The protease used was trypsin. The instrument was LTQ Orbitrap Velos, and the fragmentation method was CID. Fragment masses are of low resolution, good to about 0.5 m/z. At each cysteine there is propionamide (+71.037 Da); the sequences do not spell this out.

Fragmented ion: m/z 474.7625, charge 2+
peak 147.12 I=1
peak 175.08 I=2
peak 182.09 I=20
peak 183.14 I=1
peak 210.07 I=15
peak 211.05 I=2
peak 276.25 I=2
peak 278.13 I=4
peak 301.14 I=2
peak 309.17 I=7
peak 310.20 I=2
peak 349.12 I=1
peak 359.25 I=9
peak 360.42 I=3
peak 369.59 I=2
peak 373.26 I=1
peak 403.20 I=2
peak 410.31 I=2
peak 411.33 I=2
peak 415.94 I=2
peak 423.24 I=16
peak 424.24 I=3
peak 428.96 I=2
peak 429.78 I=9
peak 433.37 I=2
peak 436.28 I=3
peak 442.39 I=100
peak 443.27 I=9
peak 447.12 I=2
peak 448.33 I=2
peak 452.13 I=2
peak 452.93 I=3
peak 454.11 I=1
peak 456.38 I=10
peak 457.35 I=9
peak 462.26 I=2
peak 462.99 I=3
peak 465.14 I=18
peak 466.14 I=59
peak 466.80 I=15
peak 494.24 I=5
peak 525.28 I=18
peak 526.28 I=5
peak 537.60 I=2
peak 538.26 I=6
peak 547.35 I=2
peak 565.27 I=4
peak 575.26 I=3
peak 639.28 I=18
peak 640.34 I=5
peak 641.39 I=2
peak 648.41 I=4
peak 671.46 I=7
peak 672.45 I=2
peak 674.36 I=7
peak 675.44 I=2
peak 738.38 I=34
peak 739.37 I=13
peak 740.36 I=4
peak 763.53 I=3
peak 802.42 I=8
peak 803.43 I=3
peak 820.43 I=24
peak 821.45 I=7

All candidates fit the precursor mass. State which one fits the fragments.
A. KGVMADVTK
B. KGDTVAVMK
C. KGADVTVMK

B, namely KGDTVAVMK. Count the b and y ions that match: 7 for A, 11 for B and 7 for C.

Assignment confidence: 99%
Fragment ions: 466.14 prec-H2O^2, 820.43 y8, 359.25 y3-H2O, 671.46 b7, 821.45 y8 13C, 278.13 y2, 648.41 y6, 360.42 y3-H2O 13C, 763.53 y7, 448.33 y4, 672.45 b7 13C, 547.35 y5, 301.14 b3